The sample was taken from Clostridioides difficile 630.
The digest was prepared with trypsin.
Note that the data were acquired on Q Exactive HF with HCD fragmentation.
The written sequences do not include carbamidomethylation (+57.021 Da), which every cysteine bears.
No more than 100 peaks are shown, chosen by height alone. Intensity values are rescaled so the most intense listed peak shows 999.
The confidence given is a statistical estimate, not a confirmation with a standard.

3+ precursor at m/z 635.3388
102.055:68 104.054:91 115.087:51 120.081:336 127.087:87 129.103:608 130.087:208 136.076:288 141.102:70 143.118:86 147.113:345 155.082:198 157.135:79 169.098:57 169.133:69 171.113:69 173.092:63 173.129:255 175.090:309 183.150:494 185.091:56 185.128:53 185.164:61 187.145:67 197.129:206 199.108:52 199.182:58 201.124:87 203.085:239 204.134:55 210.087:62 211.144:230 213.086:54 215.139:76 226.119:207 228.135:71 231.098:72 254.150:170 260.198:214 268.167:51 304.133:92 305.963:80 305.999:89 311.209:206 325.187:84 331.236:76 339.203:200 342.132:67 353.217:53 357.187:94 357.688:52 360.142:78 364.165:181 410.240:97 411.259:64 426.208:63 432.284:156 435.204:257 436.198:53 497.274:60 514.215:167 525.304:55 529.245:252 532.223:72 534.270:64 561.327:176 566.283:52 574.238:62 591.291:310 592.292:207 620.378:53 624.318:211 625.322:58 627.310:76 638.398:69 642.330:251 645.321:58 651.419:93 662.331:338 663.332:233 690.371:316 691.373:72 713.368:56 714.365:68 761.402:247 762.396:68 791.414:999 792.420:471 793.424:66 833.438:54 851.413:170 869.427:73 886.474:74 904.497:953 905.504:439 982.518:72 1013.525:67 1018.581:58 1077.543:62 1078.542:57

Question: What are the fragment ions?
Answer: y_1 at 147.113, y_2 at 260.198, y_3 at 331.236, y_4 at 432.284, y_5 at 561.327, y_6 at 690.371, y_7 at 791.414, y_8 at 904.497, b_2 at 203.085, b_3 at 304.133, b_6 at 529.245, b_7 at 642.330, b_8 at 713.368, y_1-H2O at 129.103, y_1-NH3 at 130.087, b_7-H2O at 624.318, b_10-H2O at 869.427, b_11-H2O at 982.518, a_2 at 175.090, int. PAG at 226.119, int. PAGI at 339.203, int. TEE-H2O at 342.132, int. TEE at 360.142, int. PAGIA at 410.240, int. PAGIAS at 497.274, imm E at 102.055, imm M at 104.054, b_7-H2O isotope at 625.322, y_6 isotope at 691.373, y_7 isotope at 792.420, y_7 2nd isotope at 793.424, y_8 isotope at 905.504

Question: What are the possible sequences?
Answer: MATPAGIASSIITEETAIK
Reliability: very high, 99%

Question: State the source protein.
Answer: PTS system, xyloside-specific IIB component (xynB, Q184Q6), residues 52 to 70.